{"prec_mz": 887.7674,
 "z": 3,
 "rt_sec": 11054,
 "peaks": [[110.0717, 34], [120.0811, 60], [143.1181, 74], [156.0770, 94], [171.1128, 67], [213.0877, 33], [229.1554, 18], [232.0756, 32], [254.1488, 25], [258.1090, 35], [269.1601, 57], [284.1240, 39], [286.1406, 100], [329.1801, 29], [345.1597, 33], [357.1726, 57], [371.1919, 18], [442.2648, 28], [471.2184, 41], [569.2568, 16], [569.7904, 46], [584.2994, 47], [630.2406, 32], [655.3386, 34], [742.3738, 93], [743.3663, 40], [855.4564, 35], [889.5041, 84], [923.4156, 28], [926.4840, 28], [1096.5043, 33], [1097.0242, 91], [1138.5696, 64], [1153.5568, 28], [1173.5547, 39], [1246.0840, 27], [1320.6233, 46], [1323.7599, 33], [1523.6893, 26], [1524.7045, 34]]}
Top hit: VADALTNAVAHVDDMPN(deam)ALSALSDLH - 99%
Calculated monoisotopic mass: 2660.2752 Da
Intensity explained: 64%
Bond coverage: 13 of 25
Precursor neutral mass: 2660.280 Da
Order not shown by the fragments: V1-A2, T6-V9, H11-M15, P16-L19, S23-D24
What each peak is: 110.0717 -> imm. H, 143.1181 -> a(2), 156.0770 -> y(1), 171.1128 -> b(2), 213.0877 -> int PN(deam), 258.1090 -> int ADA, 269.1601 -> y(2), 284.1240 -> int PN(deam)A, 286.1406 -> b(3), 329.1801 -> a(4), 357.1726 -> b(4), 371.1919 -> int ADAL, 471.2184 -> y(4), 569.7904 -> y(11)^2, 584.2994 -> y(5), 655.3386 -> y(6), 742.3738 -> y(7), 855.4564 -> b(9), 926.4840 -> b(10), 1096.5043 -> y(21)^2, 1138.5696 -> y(11), 1246.0840 -> y(24)^2, 1523.6893 -> b(15), 1524.7045 -> b(15) isotope

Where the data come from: Organism: Homo sapiens. Experimental condition: material: formalin-fixed paraffin-embedded tumor tissue; clinical group: diffuse large B-cell lymphoma; mixed: patient tumor and super-SILAC cell line standard; extract: tryptic peptides, strong anion exchange fractionation. Dissociation method: HCD.